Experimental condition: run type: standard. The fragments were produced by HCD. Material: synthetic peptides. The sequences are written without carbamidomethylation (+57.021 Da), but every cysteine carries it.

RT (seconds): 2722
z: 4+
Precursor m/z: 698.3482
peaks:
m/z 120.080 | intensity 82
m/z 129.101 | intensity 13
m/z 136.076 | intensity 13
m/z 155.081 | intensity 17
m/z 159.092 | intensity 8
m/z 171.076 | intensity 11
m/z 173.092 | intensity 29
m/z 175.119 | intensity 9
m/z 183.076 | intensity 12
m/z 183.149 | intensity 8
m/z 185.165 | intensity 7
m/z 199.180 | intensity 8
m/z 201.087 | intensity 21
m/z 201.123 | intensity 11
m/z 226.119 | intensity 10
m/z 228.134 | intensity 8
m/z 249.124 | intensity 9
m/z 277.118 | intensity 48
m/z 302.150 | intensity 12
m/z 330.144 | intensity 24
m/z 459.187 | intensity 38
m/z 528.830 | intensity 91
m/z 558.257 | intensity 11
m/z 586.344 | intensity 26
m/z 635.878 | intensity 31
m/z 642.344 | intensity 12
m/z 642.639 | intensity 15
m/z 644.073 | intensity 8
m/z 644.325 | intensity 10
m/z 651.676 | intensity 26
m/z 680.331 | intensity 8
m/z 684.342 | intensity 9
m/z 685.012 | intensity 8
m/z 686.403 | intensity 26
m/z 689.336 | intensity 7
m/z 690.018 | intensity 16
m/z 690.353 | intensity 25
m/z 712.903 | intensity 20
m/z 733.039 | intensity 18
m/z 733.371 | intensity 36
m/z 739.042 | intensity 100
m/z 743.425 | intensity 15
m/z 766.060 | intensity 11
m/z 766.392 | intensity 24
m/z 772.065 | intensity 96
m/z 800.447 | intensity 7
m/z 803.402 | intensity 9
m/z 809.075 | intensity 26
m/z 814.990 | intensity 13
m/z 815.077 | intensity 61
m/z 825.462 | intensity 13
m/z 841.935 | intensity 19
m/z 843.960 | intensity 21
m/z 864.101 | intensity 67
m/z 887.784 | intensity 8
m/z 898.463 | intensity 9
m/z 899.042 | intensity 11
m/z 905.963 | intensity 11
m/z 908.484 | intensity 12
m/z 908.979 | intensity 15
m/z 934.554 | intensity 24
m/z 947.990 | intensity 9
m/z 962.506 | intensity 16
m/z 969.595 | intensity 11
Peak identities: 175.119 [y1], 528.830 [y9^2], 586.344 [y10^2], 635.878 [y11^2], 686.403 [y12^2], 743.425 [y13^2], 800.447 [y14^2], 843.960 [y15^2], 908.484 [y16^2], 651.676 [y17^3], 690.018 [y18^3], 739.042 [y19^3], 772.065 [y20^3], 815.077 [y21^3], 864.101 [y22^3], 887.784 [y23^3], 201.087 [b2], 183.076 [b2-H2O], 330.144 [b3-H2O], 459.187 [b4-H2O], 558.257 [b5-H2O], 173.092 [a2], 201.123 [int TV], 249.124 [int FE-CO], 277.118 [int FE], 120.080 [Imm-F], 690.353 [y18^3 isotope], 908.979 [y16^2 isotope]
Candidates: {"EAFEVFDHESNNTVDVREIGTIIR": 0.99}
PTMs: none
Elemental formula: C121H188N34O42
Monoisotopic mass: 2789.3620 Da
Share of listed intensity explained: 66%
Bond coverage: 16 of 23
Order not fixed by the main ion series: V16-I23